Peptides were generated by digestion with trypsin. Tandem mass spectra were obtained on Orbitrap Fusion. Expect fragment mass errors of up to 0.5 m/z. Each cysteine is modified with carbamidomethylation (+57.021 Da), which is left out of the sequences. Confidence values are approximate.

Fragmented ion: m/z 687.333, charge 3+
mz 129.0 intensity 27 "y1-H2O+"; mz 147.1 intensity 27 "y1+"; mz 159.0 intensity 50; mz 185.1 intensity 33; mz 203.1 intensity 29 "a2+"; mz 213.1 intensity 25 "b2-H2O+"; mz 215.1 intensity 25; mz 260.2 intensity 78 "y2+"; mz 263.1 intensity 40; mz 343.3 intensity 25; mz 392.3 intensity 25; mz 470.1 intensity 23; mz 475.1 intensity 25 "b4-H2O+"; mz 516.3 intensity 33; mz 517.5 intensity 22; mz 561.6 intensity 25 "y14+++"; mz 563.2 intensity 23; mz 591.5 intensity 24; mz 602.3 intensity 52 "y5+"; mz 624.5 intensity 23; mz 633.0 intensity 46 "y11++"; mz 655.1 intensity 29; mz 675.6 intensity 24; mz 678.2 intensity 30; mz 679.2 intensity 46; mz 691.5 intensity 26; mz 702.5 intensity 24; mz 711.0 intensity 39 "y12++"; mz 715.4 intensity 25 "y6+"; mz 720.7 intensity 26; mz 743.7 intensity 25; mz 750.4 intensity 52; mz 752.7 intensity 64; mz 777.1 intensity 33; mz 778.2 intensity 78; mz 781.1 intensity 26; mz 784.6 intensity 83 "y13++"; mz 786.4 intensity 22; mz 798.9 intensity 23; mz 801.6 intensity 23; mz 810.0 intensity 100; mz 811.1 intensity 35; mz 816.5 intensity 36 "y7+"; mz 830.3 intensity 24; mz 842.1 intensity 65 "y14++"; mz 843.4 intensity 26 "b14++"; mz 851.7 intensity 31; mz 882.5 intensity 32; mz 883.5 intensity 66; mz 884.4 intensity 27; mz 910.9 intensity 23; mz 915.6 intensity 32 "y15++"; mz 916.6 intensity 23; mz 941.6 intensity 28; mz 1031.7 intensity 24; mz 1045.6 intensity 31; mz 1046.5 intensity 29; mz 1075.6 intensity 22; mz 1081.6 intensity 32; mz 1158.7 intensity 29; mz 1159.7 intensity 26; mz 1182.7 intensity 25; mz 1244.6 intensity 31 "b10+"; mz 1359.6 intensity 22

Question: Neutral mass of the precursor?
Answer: 2058.977 Da, which is the difference m/z − 1.00728 multiplied by 3.

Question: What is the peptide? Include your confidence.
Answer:
* ETFDFRPGM(+15.99)M(+15.99)TINLDLK	high, 99%

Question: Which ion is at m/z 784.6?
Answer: m/z 784.6: y13++, the last 13 residues (FRPGMMTINLDLK), charge 2+.

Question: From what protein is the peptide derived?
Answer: S-adenosylmethionine synthase 2 (SAM2, P17562), residues 339 to 355; number of other genes with the same peptide: 2.

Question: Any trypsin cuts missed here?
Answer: The peptide contains none.